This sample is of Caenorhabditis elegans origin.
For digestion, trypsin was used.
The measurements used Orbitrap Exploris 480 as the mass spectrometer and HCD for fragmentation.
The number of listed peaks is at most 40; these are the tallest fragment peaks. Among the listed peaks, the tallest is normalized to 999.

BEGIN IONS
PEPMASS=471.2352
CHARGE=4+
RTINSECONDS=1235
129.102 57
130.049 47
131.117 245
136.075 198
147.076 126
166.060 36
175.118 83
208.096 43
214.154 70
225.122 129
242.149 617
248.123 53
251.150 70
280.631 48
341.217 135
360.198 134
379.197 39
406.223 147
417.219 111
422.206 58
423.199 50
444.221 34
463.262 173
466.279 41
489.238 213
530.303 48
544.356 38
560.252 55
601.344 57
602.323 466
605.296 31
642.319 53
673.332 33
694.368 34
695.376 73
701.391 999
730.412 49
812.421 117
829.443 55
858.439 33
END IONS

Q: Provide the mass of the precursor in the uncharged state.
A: The m/z less the proton mass (1.00728), all multiplied by 4, is 1880.912 Da.

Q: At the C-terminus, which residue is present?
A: R = arginine.

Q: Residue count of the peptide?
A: Length: 15 residues.

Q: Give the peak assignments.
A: 175.118 y1 +R, 466.279 y3 +YK, 695.376 y5 +TQ, 858.439 y6 +Y, 605.296 y9^2+ +STY, 423.199 b4, 560.252 b5 +H, 280.631 b5^2+, 673.332 b6 +L, 225.122 b6^3+, 422.206 b8-18^2+, 136.075 Imm-Y

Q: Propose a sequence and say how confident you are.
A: HGVEHLSTYYTQYKR (prob. 0.99)